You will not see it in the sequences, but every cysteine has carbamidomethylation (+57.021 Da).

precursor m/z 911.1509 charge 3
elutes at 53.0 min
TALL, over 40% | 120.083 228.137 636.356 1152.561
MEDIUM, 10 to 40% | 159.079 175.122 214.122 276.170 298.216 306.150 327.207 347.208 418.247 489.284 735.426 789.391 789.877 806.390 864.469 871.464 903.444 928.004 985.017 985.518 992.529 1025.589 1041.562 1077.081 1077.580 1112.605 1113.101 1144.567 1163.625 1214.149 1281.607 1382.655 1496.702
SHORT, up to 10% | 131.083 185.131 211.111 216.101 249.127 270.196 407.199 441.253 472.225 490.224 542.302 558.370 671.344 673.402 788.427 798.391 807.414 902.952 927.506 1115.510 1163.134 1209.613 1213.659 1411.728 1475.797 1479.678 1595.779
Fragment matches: y5 at 558.370 | y6 +D at 673.402 | y7 +N(+0.98) at 788.427 | y13 at 1475.797 | y17(2+) at 927.506 | y18(2+) +D at 985.017 | y19(2+) +I at 1041.562 | y20(2+) +A at 1077.081 | y21(2+) +A at 1112.605 | y22(2+) +T at 1163.134 | y23(2+) +T at 1213.659 | b2 +SA at 159.079 | b3 +F at 306.150 | b4 +T at 407.199 | a2 at 131.083 | imm(F) at 120.083 | y17(2+) 13C at 928.004 | y18(2+) 13C at 985.518 | y20(2+) 13C at 1077.580 | y21(2+) 13C at 1113.101
Sequence: SAFTTAAIDLGAHPEYLGKN(+0.98)DIQLGK
Chance of being right: 90%
Molecular formula: C122H191N31O40
Monoisotopic mass: 2730.3865 Da
Precursor mass error: +16.2 ppm
Matched intensity: 25%
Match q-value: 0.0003
Observed mass: 2730.431 Da
Stretches of unproven order: S1-A2, L10-H13, P14-K19, I22-K26

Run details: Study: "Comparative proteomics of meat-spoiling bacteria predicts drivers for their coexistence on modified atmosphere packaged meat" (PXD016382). Conditions of this sample: material: bacterial cells; medium: meat simulation medium; time: exponential growth phase. Protease used: trypsin. Note that the data were acquired on Q Exactive HF-X with HCD fragmentation.